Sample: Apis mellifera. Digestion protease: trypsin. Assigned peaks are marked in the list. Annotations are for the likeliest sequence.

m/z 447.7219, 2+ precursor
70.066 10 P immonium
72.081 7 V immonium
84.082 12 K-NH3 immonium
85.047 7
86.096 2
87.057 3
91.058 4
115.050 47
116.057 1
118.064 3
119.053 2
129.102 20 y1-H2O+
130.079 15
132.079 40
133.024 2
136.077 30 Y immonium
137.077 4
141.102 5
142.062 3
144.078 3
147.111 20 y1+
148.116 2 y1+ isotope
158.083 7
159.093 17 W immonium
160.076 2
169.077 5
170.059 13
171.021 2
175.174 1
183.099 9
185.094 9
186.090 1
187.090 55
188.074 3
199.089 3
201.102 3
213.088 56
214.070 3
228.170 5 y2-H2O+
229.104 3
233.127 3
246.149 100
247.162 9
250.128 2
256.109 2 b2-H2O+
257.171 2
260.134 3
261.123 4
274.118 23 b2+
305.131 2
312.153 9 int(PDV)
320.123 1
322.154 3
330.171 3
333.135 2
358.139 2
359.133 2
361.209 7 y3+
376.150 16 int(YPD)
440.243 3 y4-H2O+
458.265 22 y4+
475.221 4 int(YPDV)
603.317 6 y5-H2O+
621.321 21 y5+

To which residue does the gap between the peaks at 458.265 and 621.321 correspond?
Observed 163.056, residue mass 163.063, matched to tyrosine (Y).

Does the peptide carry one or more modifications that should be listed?
Nope.

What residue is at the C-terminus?
Lysine (K)

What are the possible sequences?
SWYPDVK (very high, 99%)

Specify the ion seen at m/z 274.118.
The ion b2+ accounts for m/z 274.118: the first 2 residues (SW), charge 1+.

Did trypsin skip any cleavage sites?
No missed sites.

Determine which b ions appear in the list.
b2.